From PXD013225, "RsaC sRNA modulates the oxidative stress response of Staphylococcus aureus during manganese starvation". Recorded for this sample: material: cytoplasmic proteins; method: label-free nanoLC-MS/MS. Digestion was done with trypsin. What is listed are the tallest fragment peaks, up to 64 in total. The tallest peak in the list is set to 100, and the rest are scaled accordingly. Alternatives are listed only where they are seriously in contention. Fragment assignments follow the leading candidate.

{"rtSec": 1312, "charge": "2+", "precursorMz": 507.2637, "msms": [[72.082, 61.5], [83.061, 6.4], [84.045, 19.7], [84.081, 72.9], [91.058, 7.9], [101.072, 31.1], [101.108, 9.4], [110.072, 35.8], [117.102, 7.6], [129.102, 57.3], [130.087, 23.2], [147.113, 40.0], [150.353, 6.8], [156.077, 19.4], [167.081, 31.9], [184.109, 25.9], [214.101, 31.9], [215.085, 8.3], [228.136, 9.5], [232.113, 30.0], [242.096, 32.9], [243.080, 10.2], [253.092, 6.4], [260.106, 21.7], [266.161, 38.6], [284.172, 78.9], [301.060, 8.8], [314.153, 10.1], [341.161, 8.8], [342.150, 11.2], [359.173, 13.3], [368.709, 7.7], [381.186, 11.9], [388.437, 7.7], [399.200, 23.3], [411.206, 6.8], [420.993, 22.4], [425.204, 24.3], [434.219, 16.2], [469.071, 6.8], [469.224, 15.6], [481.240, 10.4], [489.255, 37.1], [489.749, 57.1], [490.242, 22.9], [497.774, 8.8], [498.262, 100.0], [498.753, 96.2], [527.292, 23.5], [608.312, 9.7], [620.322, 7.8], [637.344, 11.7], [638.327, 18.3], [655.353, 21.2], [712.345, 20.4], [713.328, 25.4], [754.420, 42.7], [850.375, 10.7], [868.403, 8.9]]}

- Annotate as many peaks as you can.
  147.113 [y1] | 284.172 [y2] | 399.200 [y3] | 527.292 [y4] | 655.353 [y5] | 754.420 [y6] | 260.106 [b2] | 359.173 [b3] | 129.102 [y1-H2O] | 130.087 [y1-NH3] | 266.161 [y2-H2O] | 381.186 [y3-H2O] | 637.344 [y5-H2O] | 638.327 [y5-NH3] | 368.709 [y6-H2O²⁺] | 242.096 [b2-H2O] | 243.080 [b2-NH3] | 341.161 [b3-H2O] | 342.150 [b3-NH3] | 469.224 [b4-H2O] | 712.345 [b6-H2O] | 713.328 [b6-NH3] | 425.204 [b7-H2O²⁺] | 101.072 [a1] | 232.113 [a2] | 498.262 [prec-H2O²⁺] | 498.753 [prec-NH3²⁺] | 228.136 [int. VQ] | 253.092 [int. DH] | 72.082 [imm V] | 84.045 [imm Q-NH3] | 84.081 [imm K-NH3] | 101.108 [imm K] | 110.072 [imm H]

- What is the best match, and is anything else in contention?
  - QMVQKDHK | 99%

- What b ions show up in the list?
  b2 and b3.

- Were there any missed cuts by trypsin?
  1 in total, after K5.